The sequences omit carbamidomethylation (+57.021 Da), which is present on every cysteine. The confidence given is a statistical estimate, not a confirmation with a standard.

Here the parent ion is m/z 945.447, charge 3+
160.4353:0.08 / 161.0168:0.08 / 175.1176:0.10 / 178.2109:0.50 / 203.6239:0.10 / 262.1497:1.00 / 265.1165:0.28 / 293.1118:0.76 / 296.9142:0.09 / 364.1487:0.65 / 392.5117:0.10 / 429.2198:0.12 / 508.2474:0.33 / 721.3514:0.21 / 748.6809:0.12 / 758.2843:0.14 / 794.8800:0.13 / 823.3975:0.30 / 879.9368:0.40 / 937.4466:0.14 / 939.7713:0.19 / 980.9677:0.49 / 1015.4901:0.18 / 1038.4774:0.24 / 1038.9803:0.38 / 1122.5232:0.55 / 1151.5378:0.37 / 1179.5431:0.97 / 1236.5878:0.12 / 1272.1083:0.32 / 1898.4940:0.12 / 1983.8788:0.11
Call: YEALGGPADSDLGFPTIDEGAGRAPDSR
P(correct): 99%
Other contenders: none
PTMs: none; Molecular formula: C121H184N34O45; Calculated mass: 2833.3155 Da; Share of listed intensity explained: 76%; Bond coverage: 14 of 27; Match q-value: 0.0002; Protein match: LGFP repeat protein (MSMEG_2739, A0QVY4); Organism: Mycolicibacterium smegmatis; Neutral mass: 2833.319 Da; Order not shown by the fragments: Y1-E2, P7-A8, P15-D18, E19-D26
Peaks accounted for: y(1) (175.1176); y(2) (262.1497); a(2) (265.1165); b(2) (293.1118); b(3) (364.1487); y(10)++ (508.2474); y(14)++ (721.3514); y(15)++ (794.8800); y(16)++ (823.3975); y(17)++ (879.9368); y(18)++ (937.4466); prec-NH3+++ (939.7713); y(19)++ (980.9677); y(10) (1015.4901); y(20)++ (1038.4774); y(20)++ isotope (1038.9803); y(22)++ (1122.5232); y(24)++ (1179.5431)

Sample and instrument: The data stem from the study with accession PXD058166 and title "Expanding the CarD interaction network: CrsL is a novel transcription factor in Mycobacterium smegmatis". Sample organism: Mycolicibacterium smegmatis. The sample: material: cells; genotype: wild type (untagged); time: stationary phase (24 h); medium: Middlebrook 7H9 with 0.2% glycerol and 0.05% Tween 80; extract: anti-FLAG immunoprecipitation eluate. enzyme=trypsin. MS instrument: Orbitrap Fusion Lumos | fragmentation: HCD.